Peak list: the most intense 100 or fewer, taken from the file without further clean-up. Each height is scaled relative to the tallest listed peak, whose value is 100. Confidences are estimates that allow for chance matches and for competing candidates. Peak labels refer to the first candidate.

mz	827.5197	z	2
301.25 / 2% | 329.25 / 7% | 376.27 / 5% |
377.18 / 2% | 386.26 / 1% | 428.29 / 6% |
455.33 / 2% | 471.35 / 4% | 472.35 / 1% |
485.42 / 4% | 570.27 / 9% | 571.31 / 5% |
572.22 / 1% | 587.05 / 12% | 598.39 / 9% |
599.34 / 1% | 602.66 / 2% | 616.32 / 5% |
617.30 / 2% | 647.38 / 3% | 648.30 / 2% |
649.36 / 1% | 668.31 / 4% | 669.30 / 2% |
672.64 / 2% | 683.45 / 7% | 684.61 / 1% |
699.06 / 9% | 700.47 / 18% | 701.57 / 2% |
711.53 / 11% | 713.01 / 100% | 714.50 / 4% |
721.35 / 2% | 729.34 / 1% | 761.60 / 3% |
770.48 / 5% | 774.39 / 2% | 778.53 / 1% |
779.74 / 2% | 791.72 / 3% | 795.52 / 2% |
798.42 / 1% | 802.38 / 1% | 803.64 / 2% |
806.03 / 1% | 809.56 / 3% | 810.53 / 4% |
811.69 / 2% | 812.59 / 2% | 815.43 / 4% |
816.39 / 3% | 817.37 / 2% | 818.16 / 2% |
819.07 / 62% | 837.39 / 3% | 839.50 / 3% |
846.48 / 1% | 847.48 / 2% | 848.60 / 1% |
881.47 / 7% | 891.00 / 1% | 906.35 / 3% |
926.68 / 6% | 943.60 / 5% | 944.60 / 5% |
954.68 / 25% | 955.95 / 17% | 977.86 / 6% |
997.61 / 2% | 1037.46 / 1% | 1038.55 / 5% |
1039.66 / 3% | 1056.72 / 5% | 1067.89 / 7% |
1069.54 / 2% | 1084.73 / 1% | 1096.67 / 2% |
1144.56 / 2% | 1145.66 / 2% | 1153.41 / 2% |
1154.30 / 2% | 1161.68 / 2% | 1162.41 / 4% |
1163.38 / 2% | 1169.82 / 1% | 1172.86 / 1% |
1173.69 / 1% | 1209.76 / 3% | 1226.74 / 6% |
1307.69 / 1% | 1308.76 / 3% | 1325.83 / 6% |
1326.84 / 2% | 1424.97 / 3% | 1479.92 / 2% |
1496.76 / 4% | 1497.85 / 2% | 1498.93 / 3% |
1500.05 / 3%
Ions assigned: y4 at 700.47; y5 +D at 815.43; y6 +Q at 943.60; y7 +I at 1056.72; y9 +GL at 1226.74; y10 +V at 1325.83; b1 +(tmt)-V at 329.25; b2 +V at 428.29; b3 +G at 485.42; b4 +L at 598.39; b5 +I at 711.53; b6 +Q at 839.50; b7 +D at 954.68; b9 +LK(tmt) at 1424.97; b9 2+ at 713.01; y3-NH3 at 570.27; y7-H2O at 1038.55; y9-NH3 at 1209.76; y10-NH3 at 1308.76; a1 at 301.25; y3-NH3 iso1 at 571.31; b4 iso1 at 599.34; y4 iso1 at 701.57; y10 iso1 at 1326.84
Call: (tmt)-VVGLIQDLK(tmt)PN
Match confidence: almost certain
Elemental formula: C70[13C]8H134N16[15N]2O20 | Theoretical neutral mass: 1653.0231 Da | Mass error: +1.1 ppm | Matched intensity: 46% | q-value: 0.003 | Protein: Thyroxine-binding globulin (SERPINA7, P05543) | Organism: Homo sapiens | Measured neutral mass: 1653.025 Da | Cleavage: one end was not made by the enzyme

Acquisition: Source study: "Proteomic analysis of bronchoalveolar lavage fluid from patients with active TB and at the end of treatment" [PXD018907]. Sample organism: Homo sapiens. The sample: material: bronchoalveolar lavage fluid supernatant; mixed groups: active TB pretreatment and end of treatment in one TMT set; extract: albumin and IgG depleted, C18 StageTip fractionated peptides; fraction: fraction 8. Protease: trypsin. Fragmentation was carried out by CID, with Orbitrap Fusion Lumos as the instrument. Expect fragment mass errors of up to 0.5 m/z.